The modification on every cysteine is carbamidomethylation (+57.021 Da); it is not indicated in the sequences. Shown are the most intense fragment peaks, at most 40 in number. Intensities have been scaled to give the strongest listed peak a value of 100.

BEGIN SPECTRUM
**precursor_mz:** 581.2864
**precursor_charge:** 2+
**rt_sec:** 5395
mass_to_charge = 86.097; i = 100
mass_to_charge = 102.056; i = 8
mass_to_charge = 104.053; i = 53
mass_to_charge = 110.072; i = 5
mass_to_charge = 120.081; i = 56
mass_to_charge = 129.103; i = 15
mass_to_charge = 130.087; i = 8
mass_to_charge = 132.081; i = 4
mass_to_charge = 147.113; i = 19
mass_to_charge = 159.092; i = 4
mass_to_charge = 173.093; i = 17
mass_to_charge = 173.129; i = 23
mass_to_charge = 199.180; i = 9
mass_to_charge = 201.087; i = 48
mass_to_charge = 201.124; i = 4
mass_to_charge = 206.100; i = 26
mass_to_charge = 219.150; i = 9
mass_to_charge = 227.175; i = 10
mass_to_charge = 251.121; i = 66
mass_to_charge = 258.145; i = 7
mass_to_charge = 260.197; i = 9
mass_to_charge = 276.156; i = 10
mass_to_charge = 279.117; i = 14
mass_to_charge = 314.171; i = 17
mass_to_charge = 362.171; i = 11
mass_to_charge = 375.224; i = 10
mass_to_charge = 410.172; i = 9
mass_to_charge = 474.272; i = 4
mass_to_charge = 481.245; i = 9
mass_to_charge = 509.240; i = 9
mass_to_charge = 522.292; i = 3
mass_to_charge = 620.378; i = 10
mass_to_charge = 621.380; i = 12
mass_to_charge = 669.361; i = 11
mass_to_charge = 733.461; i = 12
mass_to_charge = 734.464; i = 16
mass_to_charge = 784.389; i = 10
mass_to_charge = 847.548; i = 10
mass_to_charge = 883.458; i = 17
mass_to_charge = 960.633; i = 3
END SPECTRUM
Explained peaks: y1 +K at 147.113 | y2 +E at 276.156 | y3 +V at 375.224 | y4 +F at 522.292 | y5 +F at 669.361 | y6 +D at 784.389 | y7 +V at 883.458 | b2 +MF at 279.117 | y1-H2O at 129.103 | y1-NH3 at 130.087 | y2-H2O at 258.145 | a2 at 251.121 | internal FVD at 362.171 | internal DFF at 410.172 | internal FVDF at 509.240 | imm(E) at 102.056 | imm(M) at 104.053 | imm(F) at 120.081
Sequence: MFVDFFVEK - 99%
Chemical formula: C57H80N10O14S
Calculated monoisotopic mass: 1160.5576 Da
Bonds covered: 7 of 8
Observed mass: 1160.558 Da
Termini: one end was not made by the enzyme
Residues the ladder does not order: M1-F2

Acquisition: The digestion used trypsin. These spectra were measured on Q Exactive.